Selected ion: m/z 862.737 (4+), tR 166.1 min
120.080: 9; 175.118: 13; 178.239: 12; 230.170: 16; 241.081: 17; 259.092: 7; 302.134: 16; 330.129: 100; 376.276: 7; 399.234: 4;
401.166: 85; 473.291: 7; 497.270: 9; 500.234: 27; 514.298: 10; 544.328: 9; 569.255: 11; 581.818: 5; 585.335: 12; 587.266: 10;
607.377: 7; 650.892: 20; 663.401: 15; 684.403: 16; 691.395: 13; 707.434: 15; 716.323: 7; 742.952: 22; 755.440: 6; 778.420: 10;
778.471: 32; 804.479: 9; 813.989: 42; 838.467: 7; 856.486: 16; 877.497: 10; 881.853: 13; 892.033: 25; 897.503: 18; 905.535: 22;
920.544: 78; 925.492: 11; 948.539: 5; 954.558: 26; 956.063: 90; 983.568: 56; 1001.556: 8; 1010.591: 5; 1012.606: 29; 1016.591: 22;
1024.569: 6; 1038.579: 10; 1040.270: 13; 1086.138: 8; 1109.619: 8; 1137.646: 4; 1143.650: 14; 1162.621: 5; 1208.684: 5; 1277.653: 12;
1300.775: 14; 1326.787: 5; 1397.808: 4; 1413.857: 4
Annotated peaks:
330.129 → b3
956.063 → y18++
401.166 → b4
920.544 → y17++
983.568 → y25+++
813.989 → y14++
778.471 → y13++
1012.606 → y19++
500.234 → b5
954.558 → y24+++
892.033 → y16++
905.535 → y23+++
742.952 → y12++
1016.591 → y26+++
650.892 → y10++
241.081 → b2-H2O
302.134 → a3
230.170 → tag ion
856.486 → y8
684.403 → y6
663.401 → internal SFAK[TMT6plex]
707.434 → y11++
1143.650 → y21++
1300.775 → y10
691.395 → internal FAK[TMT6plex]D
175.118 → y1
1040.270 → y27+++
881.853 → y22+++
585.335 → y5
1277.653 → b10
569.255 → b6-H2O
514.298 → y4
587.266 → b6
544.328 → internal AK[TMT6plex]D
497.270 → y4-NH3
120.080 → Imm-F
1086.138 → y20++
473.291 → internal K[TMT6plex]D
259.092 → b2
607.377 → y9++
716.323 → b7-H2O
755.440 → y7
1162.621 → b9
581.818 → b9++
1413.857 → y11
399.234 → y3-H2O
Suggested sequence: [Acetyl]-TDAAVSFAK[TMT6plex]DFLAGGVAAAISK[TMT6plex]TAVAPIER (0.99)
Modifications: acetylation on the N-terminus, a TMT 6/10/11-plex tag on K9 and a TMT 6/10/11-plex tag on K22 | Share of listed intensity explained: 87% | Bonds covered: 25 of 29 | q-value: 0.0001 | Source protein: ADP/ATP translocase (SLC25A4, A0ABI7VVB8) | Neutral mass: 3446.919 Da

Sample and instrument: This one is from Felis catus. Conditions of this sample: material: kidney medulla. Peptides were generated by digestion with trypsin. MS used: Orbitrap Fusion Lumos.